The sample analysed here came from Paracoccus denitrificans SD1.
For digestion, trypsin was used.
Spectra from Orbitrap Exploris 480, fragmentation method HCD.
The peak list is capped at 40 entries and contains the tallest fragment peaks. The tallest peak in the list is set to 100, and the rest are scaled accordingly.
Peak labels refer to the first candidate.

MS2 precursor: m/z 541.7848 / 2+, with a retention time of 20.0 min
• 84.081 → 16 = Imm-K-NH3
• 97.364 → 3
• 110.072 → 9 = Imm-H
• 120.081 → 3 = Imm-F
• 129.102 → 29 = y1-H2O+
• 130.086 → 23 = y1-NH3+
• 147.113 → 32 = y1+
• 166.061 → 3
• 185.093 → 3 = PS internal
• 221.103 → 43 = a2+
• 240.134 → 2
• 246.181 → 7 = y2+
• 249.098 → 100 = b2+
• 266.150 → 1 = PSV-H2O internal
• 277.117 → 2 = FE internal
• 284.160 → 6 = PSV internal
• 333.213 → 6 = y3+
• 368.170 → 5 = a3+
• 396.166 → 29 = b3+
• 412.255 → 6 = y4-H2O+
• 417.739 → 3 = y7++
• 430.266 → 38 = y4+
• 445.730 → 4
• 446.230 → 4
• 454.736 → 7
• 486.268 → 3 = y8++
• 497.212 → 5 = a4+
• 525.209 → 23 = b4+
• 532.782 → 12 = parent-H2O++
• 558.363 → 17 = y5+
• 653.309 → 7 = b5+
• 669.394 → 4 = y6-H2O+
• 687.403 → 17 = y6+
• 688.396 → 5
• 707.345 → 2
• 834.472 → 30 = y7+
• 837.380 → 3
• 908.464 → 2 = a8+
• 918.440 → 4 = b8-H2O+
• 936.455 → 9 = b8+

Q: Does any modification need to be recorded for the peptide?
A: Yes. To be listed: cyclisation to pyroglutamate on the N-terminus.

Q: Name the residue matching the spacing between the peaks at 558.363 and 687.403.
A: Gap of 129.040 observed, consistent with residue mass 129.043 for glutamate (E).

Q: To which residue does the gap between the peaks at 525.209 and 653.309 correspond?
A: The two peaks differ by 128.100; this matches lysine (K), residue mass 128.095.

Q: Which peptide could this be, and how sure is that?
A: (pyro)-QHFEKPSVK, probability 99%